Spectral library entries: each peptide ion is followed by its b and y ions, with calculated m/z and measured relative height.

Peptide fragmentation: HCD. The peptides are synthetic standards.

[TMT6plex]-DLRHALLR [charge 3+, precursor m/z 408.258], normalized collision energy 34
175.119=1000 [y(1)]
288.203=170 [y(2)]
305.195=180 [y(5)^2]
307.695=160 [b(3)^2]
345.197=700 [b(1)]
376.224=120 [b(4)^2]
383.246=30 [y(6)^2]
401.287=140 [y(3)]
411.743=170 [b(5)^2]
439.788=690 [y(7)^2]
458.281=80 [b(2)]
468.285=210 [b(6)^2]
524.827=30 [b(7)^2]
609.383=310 [y(5)]
614.382=50 [b(3)]

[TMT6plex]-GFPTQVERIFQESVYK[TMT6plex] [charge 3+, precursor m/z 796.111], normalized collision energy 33
376.276=500 [y(1)]
434.260=1000 [b(2)]
539.339=500 [y(2)]
977.036=1000 [y(14)^2]

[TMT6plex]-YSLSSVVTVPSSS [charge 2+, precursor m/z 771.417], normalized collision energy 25
193.082=20 [y(2)]
280.114=20 [y(3)]
377.167=1000 [y(4)]
476.235=30 [y(5)]
676.351=10 [y(7)]
680.382=10 [b(4)]
767.414=40 [b(5)]
866.482=110 [b(6)]
965.551=130 [b(7)]
1066.598=110 [b(8)]
1165.667=320 [b(9)]

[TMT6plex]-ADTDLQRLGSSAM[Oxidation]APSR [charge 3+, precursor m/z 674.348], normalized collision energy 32
175.119=83 [y(1)]
416.234=250 [b(2)]
515.280=167 [b(7)^2]
632.309=917 [b(4)]
695.367=1000 [y(13)^2]
722.883=83 [b(12)^2]
745.393=83 [b(5)]
796.401=83 [b(13)^2]
803.404=250 [y(15)^2]
831.920=167 [b(14)^2]
879.399=83 [y(9)]

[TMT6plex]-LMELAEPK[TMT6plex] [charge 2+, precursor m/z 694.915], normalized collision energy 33
343.254=300 [b(1)]
376.276=70 [y(1)]
473.328=1000 [y(2)]
474.295=150 [b(2)]
602.371=140 [y(3)]
603.337=320 [b(3)]
673.408=230 [y(4)]
716.421=230 [b(4)]
786.492=180 [y(5)]
787.459=230 [b(5)]
915.535=130 [y(6)]
916.501=560 [b(6)]
1013.554=10 [b(7)]
1046.575=190 [y(7)]

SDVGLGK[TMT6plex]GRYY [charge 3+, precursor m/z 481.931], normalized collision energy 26
203.066=80 [b(2)]
302.135=20 [b(3)]
359.156=20 [b(4)]
458.266=20 [y(5)^2]
486.777=300 [y(6)^2]
543.319=130 [y(7)^2]
558.267=20 [y(4)]
571.830=1000 [y(8)^2]
621.364=350 [y(9)^2]
678.877=50 [y(10)^2]

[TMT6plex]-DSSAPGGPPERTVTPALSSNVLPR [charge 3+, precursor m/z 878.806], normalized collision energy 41
175.119=200 [y(1)]
272.172=460 [y(2)]
345.197=420 [b(1)]
385.256=110 [y(3)]
432.229=210 [b(2)]
484.324=90 [y(4)]
519.261=590 [b(3)]
527.306=20 [y(10)^2]
590.298=1000 [b(4)]
598.367=50 [y(5)]
640.825=70 [b(11)^2]
685.399=100 [y(6)]
687.351=60 [b(5)]
691.349=70 [b(12)^2]
740.883=120 [b(13)^2]
744.373=250 [b(6)]
755.939=100 [y(14)^2]
772.431=170 [y(7)]
791.407=340 [b(14)^2]
801.394=910 [b(7)]
839.934=50 [b(15)^2]
875.452=520 [b(16)^2]
885.515=150 [y(8)]
898.447=40 [b(8)]
917.513=50 [y(17)^2]
931.994=120 [b(17)^2]
956.552=100 [y(9)]
974.534=50 [y(19)^2]
975.510=160 [b(18)^2]
1019.026=40 [b(19)^2]
1023.061=150 [y(20)^2]
1053.605=690 [y(10)]
1058.579=40 [y(21)^2]
1076.048=140 [b(20)^2]
1102.095=40 [y(22)^2]
1124.542=110 [b(10)]
1125.582=70 [b(21)^2]
1145.611=190 [y(23)^2]
1154.653=220 [y(11)]
1230.650=70 [b(23)^2]
1253.721=180 [y(12)]
1354.769=200 [y(13)]

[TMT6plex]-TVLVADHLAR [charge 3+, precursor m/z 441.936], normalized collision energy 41
175.119=340 [y(1)]
246.156=170 [y(2)]
248.653=130 [y(4)^2]
306.167=30 [y(5)^2]
331.218=480 [b(1)]
359.240=290 [y(3)]
430.286=1000 [b(2)]
496.299=440 [y(4)]
497.296=100 [y(9)^2]
543.370=630 [b(3)]
611.326=90 [y(5)]
642.439=120 [b(4)]
682.363=150 [y(6)]
713.476=20 [b(5)]
781.432=50 [y(7)]
828.503=70 [b(6)]
894.516=20 [y(8)]

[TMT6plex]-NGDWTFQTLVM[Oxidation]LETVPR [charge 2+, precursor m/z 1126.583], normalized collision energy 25
272.172=240 [y(2)]
344.213=110 [b(1)]
371.240=50 [y(3)]
401.235=80 [b(2)]
472.288=170 [y(4)]
516.262=1000 [b(3)]
601.330=100 [y(5)]
702.341=160 [b(4)]
714.414=60 [y(6)]
803.389=100 [b(5)]
861.450=60 [y(7)]
950.457=90 [b(6)]
960.518=80 [y(8)]
1073.602=90 [y(9)]
1078.516=100 [b(7)]
1174.650=70 [y(10)]
1179.563=50 [b(8)]
1292.647=80 [b(9)]
1391.716=50 [b(10)]

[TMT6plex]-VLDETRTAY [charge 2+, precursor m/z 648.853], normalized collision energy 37
182.081=170 [y(1)]
253.118=90 [y(2)]
329.239=410 [b(1)]
354.166=30 [y(3)]
442.323=210 [b(2)]
472.274=280 [b(6)^2]
510.267=70 [y(4)]
522.798=80 [b(7)^2]
557.350=1000 [b(3)]
611.315=690 [y(5)]
686.392=680 [b(4)]
740.357=690 [y(6)]
787.440=240 [b(5)]
855.384=180 [y(7)]
968.468=480 [y(8)]

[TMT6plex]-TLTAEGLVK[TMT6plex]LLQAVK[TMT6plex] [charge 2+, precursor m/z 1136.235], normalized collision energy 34
331.218=220 [b(1)]
376.276=1000 [y(1)]
444.302=190 [b(2)]
475.344=240 [y(2)]
545.350=220 [b(3)]
546.381=320 [y(3)]
616.387=190 [b(4)]
674.440=240 [y(4)]
686.434=80 [b(9)^2]
745.429=290 [b(5)]
764.024=360 [y(10)^2]
787.524=220 [y(5)]
799.518=80 [b(11)^2]
802.451=110 [b(6)]
828.545=70 [y(11)^2]
863.548=250 [b(12)^2]
864.063=100 [y(12)^2]
899.066=390 [b(13)^2]
900.608=100 [y(6)]
915.535=240 [b(7)]
948.600=450 [b(14)^2]
971.129=190 [y(14)^2]
1014.603=220 [b(8)]
1257.866=140 [y(7)]
1484.945=110 [b(10)]

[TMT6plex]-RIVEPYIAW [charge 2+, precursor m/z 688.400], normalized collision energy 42
205.097=430 [y(1)]
276.134=170 [y(2)]
364.237=380 [b(4)^2]
386.271=190 [b(1)]
412.763=1000 [b(5)^2]
494.295=400 [b(6)^2]
499.355=50 [b(2)]
550.837=60 [b(7)^2]
598.424=100 [b(3)]
727.466=440 [b(4)]
824.519=110 [b(5)]
987.582=470 [b(6)]
1100.667=40 [b(7)]
1171.704=20 [b(8)]